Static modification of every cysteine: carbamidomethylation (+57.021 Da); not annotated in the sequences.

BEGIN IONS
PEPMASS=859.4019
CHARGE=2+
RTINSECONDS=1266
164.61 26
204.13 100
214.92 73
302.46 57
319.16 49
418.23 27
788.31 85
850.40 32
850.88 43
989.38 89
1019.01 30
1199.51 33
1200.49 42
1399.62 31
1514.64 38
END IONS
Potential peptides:
1) RGQCNGDSGGPLTVDGK (90%)
Modified residues: only the fixed ones | Chemical formula: C67H112N24O27S | Theoretical neutral mass: 1716.7849 Da | Error: +2.5 ppm | Protein: chymotrypsin (A0A7M7TDD7) | Protein positions: 199-215 | Species: Nasonia vitripennis | Order not shown by the fragments: R1-D7, S8-G10, P11-L12, G16-K17
Identified fragments: 204.13 is y2 +GK, 319.16 is y3 +D, 418.23 is y4 +V, 788.31 is b7, 989.38 is b10 +SGG, 1199.51 is b12 +PL, 1399.62 is b14 +TV, 1514.64 is b15 +D, 850.40 is prec-18^2, 850.88 is prec-17^2

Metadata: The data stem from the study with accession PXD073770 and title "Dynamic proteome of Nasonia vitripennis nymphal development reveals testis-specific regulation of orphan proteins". Sample: Nasonia vitripennis. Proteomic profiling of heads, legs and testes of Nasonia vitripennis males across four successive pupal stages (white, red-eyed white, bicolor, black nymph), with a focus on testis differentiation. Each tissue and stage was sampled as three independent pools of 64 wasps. Peptides were produced with trypsin as the protease. Mass spectrometer: Q Exactive HF.